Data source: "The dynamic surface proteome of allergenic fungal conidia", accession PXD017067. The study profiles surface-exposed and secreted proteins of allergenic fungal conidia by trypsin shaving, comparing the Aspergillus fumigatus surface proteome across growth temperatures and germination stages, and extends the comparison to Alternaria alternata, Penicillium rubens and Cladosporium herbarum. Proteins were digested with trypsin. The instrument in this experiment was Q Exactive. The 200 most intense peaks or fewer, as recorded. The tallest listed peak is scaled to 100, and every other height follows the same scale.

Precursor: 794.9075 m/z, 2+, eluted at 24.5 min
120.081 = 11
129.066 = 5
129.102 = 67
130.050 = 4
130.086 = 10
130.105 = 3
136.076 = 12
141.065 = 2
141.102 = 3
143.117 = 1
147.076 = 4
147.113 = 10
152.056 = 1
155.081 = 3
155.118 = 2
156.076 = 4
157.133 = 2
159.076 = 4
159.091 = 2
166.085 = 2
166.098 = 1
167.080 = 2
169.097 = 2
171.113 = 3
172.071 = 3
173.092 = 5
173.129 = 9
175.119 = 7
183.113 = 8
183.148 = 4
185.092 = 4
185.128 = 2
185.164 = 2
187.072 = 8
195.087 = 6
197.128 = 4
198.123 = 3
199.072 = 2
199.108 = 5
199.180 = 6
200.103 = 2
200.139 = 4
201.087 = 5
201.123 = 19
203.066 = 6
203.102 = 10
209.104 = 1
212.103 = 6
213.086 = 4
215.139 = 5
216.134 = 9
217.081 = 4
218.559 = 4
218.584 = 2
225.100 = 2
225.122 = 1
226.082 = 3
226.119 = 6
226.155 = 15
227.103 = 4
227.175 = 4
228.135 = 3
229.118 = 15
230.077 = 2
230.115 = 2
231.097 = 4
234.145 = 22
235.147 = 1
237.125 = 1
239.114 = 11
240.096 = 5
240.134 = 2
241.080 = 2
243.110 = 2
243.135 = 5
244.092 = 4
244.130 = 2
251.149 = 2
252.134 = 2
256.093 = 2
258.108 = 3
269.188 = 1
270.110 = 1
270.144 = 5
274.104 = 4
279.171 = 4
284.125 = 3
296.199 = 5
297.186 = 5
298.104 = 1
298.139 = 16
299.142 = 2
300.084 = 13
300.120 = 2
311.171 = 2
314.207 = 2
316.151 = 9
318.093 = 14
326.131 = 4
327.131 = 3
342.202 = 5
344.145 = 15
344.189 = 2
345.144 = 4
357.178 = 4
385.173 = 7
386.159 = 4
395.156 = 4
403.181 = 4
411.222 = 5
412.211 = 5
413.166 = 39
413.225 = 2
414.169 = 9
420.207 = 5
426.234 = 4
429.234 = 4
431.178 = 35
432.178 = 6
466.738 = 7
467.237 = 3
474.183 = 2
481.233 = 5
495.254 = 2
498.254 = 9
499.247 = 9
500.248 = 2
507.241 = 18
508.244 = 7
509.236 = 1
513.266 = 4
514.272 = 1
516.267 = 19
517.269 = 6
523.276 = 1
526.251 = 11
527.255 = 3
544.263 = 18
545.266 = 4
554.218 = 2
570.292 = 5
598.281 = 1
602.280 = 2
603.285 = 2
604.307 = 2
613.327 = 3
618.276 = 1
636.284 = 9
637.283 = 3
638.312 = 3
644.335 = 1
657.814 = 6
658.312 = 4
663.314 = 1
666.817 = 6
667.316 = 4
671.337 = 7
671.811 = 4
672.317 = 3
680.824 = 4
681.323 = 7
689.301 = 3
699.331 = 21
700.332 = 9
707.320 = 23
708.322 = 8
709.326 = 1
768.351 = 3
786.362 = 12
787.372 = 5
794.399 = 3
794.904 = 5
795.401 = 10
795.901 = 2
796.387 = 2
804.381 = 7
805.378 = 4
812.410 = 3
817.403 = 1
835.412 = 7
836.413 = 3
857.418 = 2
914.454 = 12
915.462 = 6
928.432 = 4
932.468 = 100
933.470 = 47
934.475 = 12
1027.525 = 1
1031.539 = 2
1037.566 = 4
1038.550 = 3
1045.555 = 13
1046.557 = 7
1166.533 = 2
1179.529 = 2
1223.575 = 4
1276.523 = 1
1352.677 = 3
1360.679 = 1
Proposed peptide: LDDSLIPKAESGESK
Probability: 99%
PTMs: none; Calculated mass: 1587.7992 Da; Error: +0.8 ppm; Intensity explained: 60%; Cleavages seen: 12 of 14; Specificity: one end was not made by the enzyme; Residues the ladder does not order: L1-D2, G12-E13
Marked peaks:
932.468 → y9
129.102 → y1-H2O
933.470 → y9 isotope
413.166 → b4-H2O
431.178 → b4
707.320 → y7
234.145 → y2
201.123 → a2
516.267 → a5
544.263 → b5
507.241 → y5
229.118 → b2
226.155 → internal PK
344.145 → b3
318.093 → internal DDS
300.084 → internal DDS-H2O
1045.555 → y10
914.454 → y9-H2O
934.475 → y9 2nd isotope
526.251 → b5-H2O
147.113 → y1
130.086 → y1-NH3
414.169 → b4-H2O isotope
636.284 → y6
216.134 → y2-H2O
316.151 → a3
708.322 → y7 isotope
187.072 → internal GE
835.412 → y8
466.738 → y9^2
508.244 → y5 isotope
1046.557 → y10 isotope
432.178 → b4 isotope
199.180 → internal LI-CO
915.462 → y9-H2O isotope
203.066 → internal DS
517.269 → a5 isotope
201.087 → internal AE
570.292 → internal PKAESG
296.199 → internal SLI-H2O
794.904 → prec^2
420.207 → y4
173.092 → internal AE-CO
426.234 → internal PKAE
159.076 → internal GE-CO
403.181 → y4-NH3
227.175 → internal LI
326.131 → b3-H2O
545.266 → b5 isotope
274.104 → internal ESG
217.081 → internal ES
513.266 → internal PKAES
200.139 → internal KA
429.234 → internal DSLI
637.283 → y6 isotope
467.237 → y9^2 isotope
836.413 → y8 isotope
527.255 → b5-H2O isotope
130.105 → y1-H2O isotope
314.207 → internal SLI
199.072 → internal ES-H2O
256.093 → internal ESG-H2O
709.326 → y7 2nd isotope
618.276 → y6-H2O
523.276 → y10^2
514.272 → internal PKAES isotope
235.147 → y2 isotope
817.403 → y8-H2O